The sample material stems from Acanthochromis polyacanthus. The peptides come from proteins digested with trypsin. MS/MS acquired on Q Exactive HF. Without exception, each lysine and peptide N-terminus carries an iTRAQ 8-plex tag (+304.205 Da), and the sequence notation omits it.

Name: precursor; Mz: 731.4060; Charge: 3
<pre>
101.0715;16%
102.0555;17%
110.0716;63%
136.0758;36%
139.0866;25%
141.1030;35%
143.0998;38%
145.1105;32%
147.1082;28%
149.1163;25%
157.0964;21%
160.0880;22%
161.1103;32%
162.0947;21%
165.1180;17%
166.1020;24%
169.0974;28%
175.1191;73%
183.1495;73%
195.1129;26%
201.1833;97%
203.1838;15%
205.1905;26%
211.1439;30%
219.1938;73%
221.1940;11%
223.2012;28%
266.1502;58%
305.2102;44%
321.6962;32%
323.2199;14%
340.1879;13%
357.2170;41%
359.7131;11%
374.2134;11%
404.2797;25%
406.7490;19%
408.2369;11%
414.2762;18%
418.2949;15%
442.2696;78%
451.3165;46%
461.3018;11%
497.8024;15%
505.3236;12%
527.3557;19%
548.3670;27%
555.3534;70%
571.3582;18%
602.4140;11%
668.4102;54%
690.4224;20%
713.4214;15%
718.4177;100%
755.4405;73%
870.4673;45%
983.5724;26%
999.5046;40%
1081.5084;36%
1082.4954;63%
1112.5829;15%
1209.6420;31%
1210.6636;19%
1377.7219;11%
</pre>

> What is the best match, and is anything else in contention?
HLYPPAPIEDSPPVSLR
ID confidence: near certain

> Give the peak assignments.
| m/z | ion |
|---|---|
| 102.0555 | E immonium |
| 110.0716 | H immonium |
| 136.0758 | Y immonium |
| 175.1191 | y1 |
| 266.1502 | internal PPA |
| 305.2102 | intact tag |
| 340.1879 | internal PIE |
| 359.7131 | b3^2 |
| 408.2369 | b4^2 |
| 414.2762 | a1 |
| 442.2696 | b1 |
| 527.3557 | a2 |
| 555.3534 | b2 |
| 571.3582 | y5 |
| 668.4102 | y6 |
| 690.4224 | a3 |
| 718.4177 | b3 |
| 755.4405 | y7 |
| 870.4673 | y8 |
| 983.5724 | b6 |
| 999.5046 | y9 |
| 1112.5829 | y10 |
| 1209.6420 | y11 |
| 1377.7219 | y13 |